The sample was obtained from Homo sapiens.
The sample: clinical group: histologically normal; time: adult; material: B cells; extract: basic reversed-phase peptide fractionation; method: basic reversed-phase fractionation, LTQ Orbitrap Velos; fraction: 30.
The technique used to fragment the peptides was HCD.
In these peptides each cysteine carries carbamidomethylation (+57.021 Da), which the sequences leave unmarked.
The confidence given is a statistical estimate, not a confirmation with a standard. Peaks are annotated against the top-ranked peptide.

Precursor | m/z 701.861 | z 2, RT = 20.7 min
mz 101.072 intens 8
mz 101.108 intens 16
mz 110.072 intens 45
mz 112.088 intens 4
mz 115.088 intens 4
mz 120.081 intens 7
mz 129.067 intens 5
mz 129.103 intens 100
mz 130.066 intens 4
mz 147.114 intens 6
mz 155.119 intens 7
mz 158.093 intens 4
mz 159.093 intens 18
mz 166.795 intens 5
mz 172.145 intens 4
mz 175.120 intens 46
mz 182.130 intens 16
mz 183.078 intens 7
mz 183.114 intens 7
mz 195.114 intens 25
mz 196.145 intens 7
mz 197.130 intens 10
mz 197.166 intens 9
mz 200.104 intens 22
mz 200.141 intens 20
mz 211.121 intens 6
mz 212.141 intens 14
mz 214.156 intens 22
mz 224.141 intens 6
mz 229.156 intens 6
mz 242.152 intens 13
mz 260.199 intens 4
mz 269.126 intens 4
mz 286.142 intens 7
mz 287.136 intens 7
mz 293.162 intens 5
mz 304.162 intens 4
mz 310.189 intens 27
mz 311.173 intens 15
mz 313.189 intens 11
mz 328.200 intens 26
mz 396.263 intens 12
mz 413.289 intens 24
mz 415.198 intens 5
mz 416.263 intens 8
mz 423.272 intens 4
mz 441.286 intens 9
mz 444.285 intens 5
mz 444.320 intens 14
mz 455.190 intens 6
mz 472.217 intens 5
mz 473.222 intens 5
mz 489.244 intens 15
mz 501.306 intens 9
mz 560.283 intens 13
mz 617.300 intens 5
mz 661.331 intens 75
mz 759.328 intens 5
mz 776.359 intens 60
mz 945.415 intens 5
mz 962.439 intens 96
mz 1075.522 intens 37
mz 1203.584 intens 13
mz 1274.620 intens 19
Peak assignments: 101.072 is imm Q | 101.108 is a1+ | 112.088 is imm R-NH3 | 129.067 is int(AG) | 158.093 is y1-NH3+ | 159.093 is imm W | 172.145 is a2+ | 175.120 is y1+ | 182.130 is b2-H2O+ | 183.114 is b2-NH3+ | 200.104 is int(AQ) | 200.141 is b2+ | 214.156 is int(QI-CO) | 242.152 is int(QI) | 287.136 is y2-NH3+ | 304.162 is y2+ | 310.189 is b3-H2O+ | 311.173 is b3-NH3+ | 313.189 is int(AQI) | 328.200 is b3+ | 413.289 is a4+ | 415.198 is y3-NH3+ | 423.272 is b4-H2O+ | 441.286 is b4+ | 472.217 is y4-NH3+ | 489.244 is y4+ | 560.283 is y5+ | 661.331 is y6+ | 759.328 is y7-NH3+ | 776.359 is y7+ | 945.415 is y8-NH3+ | 962.439 is y8+ | 1075.522 is y9+ | 1203.584 is y10+ | 1274.620 is y11+
Potential peptides: {"KAQIWDTAGQER": 0.90}
Formula: C60H95N19O20
Monoisotopic mass: 1401.7001 Da
Matched intensity: 66%
Observed mass: 1401.707 Da